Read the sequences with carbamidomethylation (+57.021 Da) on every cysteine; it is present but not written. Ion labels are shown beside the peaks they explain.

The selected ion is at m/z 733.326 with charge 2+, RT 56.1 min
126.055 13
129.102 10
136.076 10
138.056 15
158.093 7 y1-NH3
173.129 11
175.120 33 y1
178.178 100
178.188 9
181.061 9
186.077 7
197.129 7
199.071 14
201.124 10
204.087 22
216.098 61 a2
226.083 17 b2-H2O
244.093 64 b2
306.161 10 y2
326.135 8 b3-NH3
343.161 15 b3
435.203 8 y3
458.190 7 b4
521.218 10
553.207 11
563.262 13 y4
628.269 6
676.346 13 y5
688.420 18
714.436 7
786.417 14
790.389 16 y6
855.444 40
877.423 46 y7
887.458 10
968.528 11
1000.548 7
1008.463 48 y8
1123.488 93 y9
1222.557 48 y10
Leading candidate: NEVDMSNIQEMR [99%]
Mods: none
Matched intensity: 58%
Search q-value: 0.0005
Protein: Dihydrolipoyllysine-residue succinyltransferase component of 2-oxoglutarate dehydrogenase complex, mitochondrial (Dlst, Q9D2G2)
Species: Mus musculus
Measured neutral mass: 1464.637 Da
Cleavage: one end was not made by the enzyme
Residues the ladder does not order: N1-E2

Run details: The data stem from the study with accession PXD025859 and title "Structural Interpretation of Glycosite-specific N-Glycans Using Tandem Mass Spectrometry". Sample conditions: organism: Mus musculus; material: brain; treatment: fucosidase. Cleavage enzyme: trypsin. Fragment spectra were generated by HCD and measured on Orbitrap Fusion Lumos.